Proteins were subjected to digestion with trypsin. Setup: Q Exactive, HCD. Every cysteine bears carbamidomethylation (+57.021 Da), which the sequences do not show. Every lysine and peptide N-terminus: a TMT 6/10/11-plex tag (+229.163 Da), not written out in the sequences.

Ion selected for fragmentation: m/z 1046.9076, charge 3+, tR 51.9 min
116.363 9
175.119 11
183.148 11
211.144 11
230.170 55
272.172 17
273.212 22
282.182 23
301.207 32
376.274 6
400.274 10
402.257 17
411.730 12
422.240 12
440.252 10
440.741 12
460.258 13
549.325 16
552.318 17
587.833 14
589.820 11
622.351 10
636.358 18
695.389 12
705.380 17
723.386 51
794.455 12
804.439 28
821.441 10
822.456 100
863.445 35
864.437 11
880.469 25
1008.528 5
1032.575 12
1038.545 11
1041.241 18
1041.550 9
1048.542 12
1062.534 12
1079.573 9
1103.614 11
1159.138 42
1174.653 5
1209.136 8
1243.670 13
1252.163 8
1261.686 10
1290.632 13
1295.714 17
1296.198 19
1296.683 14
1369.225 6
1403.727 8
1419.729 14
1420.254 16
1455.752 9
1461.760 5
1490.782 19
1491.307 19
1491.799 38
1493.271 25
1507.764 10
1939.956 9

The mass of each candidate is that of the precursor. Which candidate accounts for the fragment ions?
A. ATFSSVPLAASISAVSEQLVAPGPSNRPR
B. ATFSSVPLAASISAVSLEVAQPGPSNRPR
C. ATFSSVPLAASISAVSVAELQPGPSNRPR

B; ATFSSVPLAASISAVSLEVAQPGPSNRPR. The number of matched b and y ions is 18 for A, 21 for B and 19 for C.

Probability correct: 0.99
Fragment assignments: y1 at 175.119 | y2 at 272.172 | y8 at 880.469 | y8++ at 440.741 | y9 at 1008.528 | y10 at 1079.573 | y11++ at 589.820 | y23++ at 1159.138 | y25++ at 1252.163 | y26++ at 1295.714 | y27++ at 1369.225 | b1 at 301.207 | b2 at 402.257 | b3 at 549.325 | b4 at 636.358 | b5 at 723.386 | b6 at 822.456 | b8 at 1032.575 | b9 at 1103.614 | b10 at 1174.653 | b11 at 1261.686 | y8-NH3 at 863.445 | y10-NH3 at 1062.534 | y12-NH3 at 1290.632 | y13-NH3 at 1403.727 | y14-NH3 at 1490.782 | b5-H2O at 705.380 | b6-H2O at 804.439 | b11-H2O at 1243.670 | a1 at 273.212 | a5 at 695.389 | a6 at 794.455 | parent-NH3+++ at 1041.241 | internal-PL-CO at 183.148 | internal-PL at 211.144 | internal-PLA at 282.182 | internal-PLAAS at 440.252 | tag ion at 230.170